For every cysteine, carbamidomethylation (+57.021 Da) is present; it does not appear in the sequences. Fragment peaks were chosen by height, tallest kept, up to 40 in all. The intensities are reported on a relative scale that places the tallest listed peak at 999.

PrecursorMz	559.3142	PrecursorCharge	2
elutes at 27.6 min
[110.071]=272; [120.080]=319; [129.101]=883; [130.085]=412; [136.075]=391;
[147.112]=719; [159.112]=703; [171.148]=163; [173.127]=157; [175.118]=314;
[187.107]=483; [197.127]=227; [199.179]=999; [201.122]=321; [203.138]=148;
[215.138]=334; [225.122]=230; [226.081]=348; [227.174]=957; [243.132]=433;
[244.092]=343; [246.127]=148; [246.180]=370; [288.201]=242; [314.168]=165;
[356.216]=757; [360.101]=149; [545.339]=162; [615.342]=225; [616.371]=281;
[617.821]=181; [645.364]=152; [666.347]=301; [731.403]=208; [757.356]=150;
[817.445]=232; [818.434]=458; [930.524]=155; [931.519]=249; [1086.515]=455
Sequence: SVLSN[Deamidated]AGLVTR, probability 85%; else SVLSDNITLR, probability 10%
Elemental formula: C47H84N14O17
Monoisotopic mass: 1116.6139 Da
Precursor mass error: -0.0 ppm
Neutral mass: 1116.614 Da
Explained peaks (best match): 159.112 a2, 175.118 y1, 187.107 b2, 244.092 int. N[Deamidated]AG, 545.339 y5, 616.371 y6, 731.403 y7, 818.434 y8, 931.519 y9

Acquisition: Conditions of this sample: organism: human gut metagenome; material: feces (ex vivo cultured gut microbiota). Peptides were produced with trypsin as the protease. Peptides were fragmented with HCD and the spectra were recorded on Orbitrap Exploris 480.